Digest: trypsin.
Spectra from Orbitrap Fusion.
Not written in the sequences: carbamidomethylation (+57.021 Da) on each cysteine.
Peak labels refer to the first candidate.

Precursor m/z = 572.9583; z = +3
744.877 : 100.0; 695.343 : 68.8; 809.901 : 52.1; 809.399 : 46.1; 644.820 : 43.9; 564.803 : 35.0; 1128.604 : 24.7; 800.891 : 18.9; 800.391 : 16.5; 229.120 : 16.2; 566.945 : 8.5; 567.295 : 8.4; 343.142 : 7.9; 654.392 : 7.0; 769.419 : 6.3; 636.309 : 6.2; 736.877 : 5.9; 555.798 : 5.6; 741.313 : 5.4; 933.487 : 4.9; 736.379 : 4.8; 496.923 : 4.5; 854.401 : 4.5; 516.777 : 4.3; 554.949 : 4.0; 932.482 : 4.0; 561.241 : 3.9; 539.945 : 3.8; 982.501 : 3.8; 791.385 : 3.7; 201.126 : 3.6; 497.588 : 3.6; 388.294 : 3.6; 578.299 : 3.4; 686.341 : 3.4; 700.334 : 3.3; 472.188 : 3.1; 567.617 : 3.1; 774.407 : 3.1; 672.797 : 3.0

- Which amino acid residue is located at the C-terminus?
  The residue is lysine (K).

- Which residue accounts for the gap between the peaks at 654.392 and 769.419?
  The match is aspartate (D): gap 115.027, residue mass 115.027.

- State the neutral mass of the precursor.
  Neutral mass: 1715.853 Da; formula: (m/z − 1.00728) × 3.

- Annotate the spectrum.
  - b2, 229.120
- y3, 388.294
- y12³⁺, 496.923
- y9-H2O²⁺, 555.798
- y9²⁺, 564.803
- y10-NH3²⁺, 636.309
- y10²⁺, 644.820
- y5, 654.392
- y11-H2O²⁺, 686.341
- y11²⁺, 695.343
- y12²⁺, 744.877
- y6, 769.419
- y13-H2O²⁺, 800.391
- y13-NH3²⁺, 800.891
- y13²⁺, 809.399
- y13²⁺+i, 809.901
- y7, 932.482
- y9, 1128.604

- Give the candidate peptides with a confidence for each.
  #1 VEVTCPVYDHEIKK (almost certain, 99%)